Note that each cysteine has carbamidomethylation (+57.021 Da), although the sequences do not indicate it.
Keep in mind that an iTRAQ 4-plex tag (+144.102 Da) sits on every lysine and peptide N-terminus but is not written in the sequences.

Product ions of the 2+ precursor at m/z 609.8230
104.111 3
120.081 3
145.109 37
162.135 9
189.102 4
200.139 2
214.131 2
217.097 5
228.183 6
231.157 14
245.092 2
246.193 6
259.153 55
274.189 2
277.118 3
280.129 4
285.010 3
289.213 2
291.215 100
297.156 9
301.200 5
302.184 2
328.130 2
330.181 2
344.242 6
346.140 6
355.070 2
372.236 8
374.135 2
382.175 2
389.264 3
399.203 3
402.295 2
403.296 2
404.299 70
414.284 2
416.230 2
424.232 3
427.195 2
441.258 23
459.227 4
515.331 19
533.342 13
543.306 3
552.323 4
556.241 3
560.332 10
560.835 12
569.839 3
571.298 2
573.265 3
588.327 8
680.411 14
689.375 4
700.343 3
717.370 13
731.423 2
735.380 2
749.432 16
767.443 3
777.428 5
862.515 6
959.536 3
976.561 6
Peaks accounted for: y1 = 291.215, y2 = 404.299, b1 = 259.153, cleaved tag = 145.109, b3-H3PO4 = 441.258, y3-H2O = 515.331, y5-H3PO4 = 749.432, a1 = 231.157, y4 = 680.411, b5-H3PO4 = 717.370, y3 = 533.342, parent-H3PO4++ = 560.835, b4-H3PO4 = 588.327, b2 = 372.236, y6-H3PO4 = 862.515, a2 = 344.242, int(FE) = 277.118, imm. F = 120.081, y1-NH3 = 274.189
Ranked matches:
  NLS[Phospho]FEIK | 0.99
Theoretical neutral mass: 1217.6301 Da | Mass error: +1.1 ppm | Protein: Tyrosine-protein phosphatase non-receptor type 12 (PTPN12, Q05209) | Location: 433-439 | Residues whose order the peaks leave open: none

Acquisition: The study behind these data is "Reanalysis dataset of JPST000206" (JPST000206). Biological source: Homo sapiens. The sample: strain: HCT116; material: cells; extract: IMAC phosphopeptide enrichment; itraq mix: metastatic clone (116, 117) and non-metastatic parent clone (114, 115). Digestion of the proteins employed trypsin. MS instrument: LTQ Orbitrap Velos.